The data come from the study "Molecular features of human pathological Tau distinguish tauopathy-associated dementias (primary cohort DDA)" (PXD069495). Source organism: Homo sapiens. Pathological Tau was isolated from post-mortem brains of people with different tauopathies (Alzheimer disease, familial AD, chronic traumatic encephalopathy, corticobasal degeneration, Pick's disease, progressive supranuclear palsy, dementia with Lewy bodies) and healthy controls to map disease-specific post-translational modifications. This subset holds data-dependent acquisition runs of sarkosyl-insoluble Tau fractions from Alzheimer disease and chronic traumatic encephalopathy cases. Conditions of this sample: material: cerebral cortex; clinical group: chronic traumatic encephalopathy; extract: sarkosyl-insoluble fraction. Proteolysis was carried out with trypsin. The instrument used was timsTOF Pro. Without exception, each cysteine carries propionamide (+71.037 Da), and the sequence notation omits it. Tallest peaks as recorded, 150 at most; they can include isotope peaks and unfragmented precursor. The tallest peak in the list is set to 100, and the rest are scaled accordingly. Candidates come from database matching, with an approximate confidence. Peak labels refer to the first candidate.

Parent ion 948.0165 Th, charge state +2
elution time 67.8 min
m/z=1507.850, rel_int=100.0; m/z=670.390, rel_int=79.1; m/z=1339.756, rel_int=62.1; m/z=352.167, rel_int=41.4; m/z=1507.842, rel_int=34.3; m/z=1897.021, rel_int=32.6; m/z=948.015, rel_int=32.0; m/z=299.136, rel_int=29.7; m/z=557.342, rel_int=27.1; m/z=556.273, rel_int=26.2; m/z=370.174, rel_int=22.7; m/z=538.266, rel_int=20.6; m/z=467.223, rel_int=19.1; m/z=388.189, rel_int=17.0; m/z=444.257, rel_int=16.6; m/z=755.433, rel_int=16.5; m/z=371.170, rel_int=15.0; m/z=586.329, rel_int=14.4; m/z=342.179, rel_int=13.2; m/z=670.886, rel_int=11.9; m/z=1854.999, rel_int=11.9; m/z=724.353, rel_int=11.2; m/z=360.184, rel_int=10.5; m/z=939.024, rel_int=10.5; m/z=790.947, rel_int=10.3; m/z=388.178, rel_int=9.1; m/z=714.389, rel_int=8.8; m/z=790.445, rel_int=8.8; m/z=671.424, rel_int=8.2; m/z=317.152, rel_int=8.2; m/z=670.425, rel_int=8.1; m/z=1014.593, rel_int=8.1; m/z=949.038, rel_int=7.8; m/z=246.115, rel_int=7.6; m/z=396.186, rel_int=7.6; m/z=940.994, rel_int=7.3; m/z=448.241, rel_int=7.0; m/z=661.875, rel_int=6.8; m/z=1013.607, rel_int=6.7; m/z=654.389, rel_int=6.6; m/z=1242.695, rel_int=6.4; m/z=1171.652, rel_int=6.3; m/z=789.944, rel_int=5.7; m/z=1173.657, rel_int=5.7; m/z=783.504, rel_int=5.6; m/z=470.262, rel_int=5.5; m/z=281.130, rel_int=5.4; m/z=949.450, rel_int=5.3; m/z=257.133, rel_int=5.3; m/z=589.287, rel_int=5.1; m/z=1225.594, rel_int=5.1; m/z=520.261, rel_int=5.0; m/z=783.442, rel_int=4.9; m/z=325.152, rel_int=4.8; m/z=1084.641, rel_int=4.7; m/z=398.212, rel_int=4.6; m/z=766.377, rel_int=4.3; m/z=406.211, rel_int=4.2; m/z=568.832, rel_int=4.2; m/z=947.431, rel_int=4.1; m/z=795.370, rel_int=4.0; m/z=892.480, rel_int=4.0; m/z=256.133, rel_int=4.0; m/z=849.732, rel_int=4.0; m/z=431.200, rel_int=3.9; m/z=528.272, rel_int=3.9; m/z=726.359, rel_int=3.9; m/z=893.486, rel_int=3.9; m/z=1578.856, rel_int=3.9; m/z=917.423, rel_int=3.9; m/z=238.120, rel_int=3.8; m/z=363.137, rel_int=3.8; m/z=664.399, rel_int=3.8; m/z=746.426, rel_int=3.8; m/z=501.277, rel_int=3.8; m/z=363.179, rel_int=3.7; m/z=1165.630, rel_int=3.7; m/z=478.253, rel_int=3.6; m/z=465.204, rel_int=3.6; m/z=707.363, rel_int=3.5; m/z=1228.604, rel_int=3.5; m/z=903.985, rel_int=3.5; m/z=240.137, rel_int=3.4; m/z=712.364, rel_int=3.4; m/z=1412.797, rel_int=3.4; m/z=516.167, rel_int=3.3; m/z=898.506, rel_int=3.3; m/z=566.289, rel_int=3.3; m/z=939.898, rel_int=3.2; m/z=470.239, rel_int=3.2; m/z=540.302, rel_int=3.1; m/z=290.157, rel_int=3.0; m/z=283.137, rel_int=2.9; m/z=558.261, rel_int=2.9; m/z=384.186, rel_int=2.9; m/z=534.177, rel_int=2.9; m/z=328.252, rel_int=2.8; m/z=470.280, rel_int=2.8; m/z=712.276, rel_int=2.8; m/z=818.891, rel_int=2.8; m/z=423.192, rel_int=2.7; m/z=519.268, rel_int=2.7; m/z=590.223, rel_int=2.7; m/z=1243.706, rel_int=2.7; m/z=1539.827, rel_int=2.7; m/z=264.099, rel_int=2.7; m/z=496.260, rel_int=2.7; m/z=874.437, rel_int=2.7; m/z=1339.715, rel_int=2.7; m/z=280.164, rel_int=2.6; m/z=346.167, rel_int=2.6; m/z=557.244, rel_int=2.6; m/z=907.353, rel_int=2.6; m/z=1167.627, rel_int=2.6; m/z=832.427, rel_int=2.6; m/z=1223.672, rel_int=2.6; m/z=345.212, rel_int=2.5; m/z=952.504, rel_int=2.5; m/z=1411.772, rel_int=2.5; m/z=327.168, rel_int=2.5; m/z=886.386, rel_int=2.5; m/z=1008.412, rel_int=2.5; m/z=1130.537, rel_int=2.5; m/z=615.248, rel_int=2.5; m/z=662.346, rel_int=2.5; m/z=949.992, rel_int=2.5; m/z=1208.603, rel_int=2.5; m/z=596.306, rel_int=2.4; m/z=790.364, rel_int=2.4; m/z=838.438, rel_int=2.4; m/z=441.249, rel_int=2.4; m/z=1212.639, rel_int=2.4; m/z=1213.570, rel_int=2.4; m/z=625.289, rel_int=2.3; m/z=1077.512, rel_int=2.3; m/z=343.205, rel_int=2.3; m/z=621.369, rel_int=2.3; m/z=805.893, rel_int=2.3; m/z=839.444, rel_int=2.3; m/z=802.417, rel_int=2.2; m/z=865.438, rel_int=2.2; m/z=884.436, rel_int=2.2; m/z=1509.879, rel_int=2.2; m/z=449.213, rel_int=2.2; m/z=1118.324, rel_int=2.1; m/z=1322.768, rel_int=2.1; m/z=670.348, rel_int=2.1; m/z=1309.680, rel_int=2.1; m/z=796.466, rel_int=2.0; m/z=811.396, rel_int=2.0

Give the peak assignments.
{"343.21": "y3", "444.26": "y4", "557.34": "y5", "670.43": "y6", "783.50": "y7", "1013.61": "y9", "1084.64": "y10", "1171.65": "y11", "586.33": "y11++", "1242.70": "y12", "1339.76": "y13", "670.39": "y13++", "1507.85": "y15", "1578.86": "y16", "789.94": "y16++", "388.18": "b5", "556.27": "b7", "724.35": "b9", "811.40": "b10", "1225.59": "b14", "661.88": "y13-NH3++", "903.99": "y19-NH3++", "299.14": "b4-H2O", "370.17": "b5-H2O", "467.22": "b6-H2O", "538.27": "b7-H2O", "939.02": "parent-H2O++", "948.02": "parent++", "327.17": "internal ASAP", "670.89": "y13++ iso1", "790.45": "y16++ iso1", "790.95": "y16++ iso2", "1243.71": "y12 iso1"}

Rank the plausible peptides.
ASASAPAPASATEILLTPAR, probability 0.99

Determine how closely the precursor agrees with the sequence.
The error is +1.3 ppm relative to the theoretical m/z of 948.0153.

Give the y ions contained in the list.
y3, y4, y5, y6, y7, y9, y10, y11, y12, y13, y15 and y16.